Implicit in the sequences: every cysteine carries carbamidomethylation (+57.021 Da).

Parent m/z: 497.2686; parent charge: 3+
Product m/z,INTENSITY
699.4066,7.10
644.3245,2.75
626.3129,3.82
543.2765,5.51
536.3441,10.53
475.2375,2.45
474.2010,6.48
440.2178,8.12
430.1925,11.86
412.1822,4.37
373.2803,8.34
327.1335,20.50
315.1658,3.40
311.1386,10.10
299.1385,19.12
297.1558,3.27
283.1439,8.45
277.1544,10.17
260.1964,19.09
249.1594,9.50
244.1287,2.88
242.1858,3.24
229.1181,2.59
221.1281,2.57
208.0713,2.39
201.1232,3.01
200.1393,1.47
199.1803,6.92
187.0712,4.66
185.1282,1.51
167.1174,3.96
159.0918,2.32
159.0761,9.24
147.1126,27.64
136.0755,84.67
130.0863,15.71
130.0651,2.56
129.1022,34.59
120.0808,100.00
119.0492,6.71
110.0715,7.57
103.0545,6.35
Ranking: {"DAKDLTFYYLIK": "high, 99%"}
Mods: none
Molecular formula: C72H108N14O20
Precursor mass error: -1.6 ppm
Bonds covered: 10 of 11
Measured neutral mass: 1488.784 Da
Order not shown by the fragments: D1-A2
Identified fragments: 147.1126 [y1], 260.1964 [y2], 373.2803 [y3], 536.3441 [y4], 699.4066 [y5], 187.0712 [b2], 315.1658 [b3], 430.1925 [b4], 543.2765 [b5], 644.3245 [b6], 129.1022 [y1-18], 130.0863 [y1-17], 242.1858 [y2-18], 297.1558 [b3-18], 412.1822 [b4-18], 626.3129 [b6-18], 159.0761 [a2], 200.1393 [int AK], 201.1232 [int DL-28], 229.1181 [int DL], 244.1287 [int KD], 249.1594 [int YL-28], 277.1544 [int YL], 283.1439 [int FY-28], 299.1385 [int YY-28], 311.1386 [int FY], 327.1335 [int YY], 440.2178 [int YYL], 474.2010 [int FYY], 120.0808 [immonium F], 136.0755 [immonium Y]

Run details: Sample source (organism): Rattus norvegicus. Experimental condition: method: nanoLC-MS/MS, data-dependent acquisition, label-free. Protein digestion was performed with trypsin.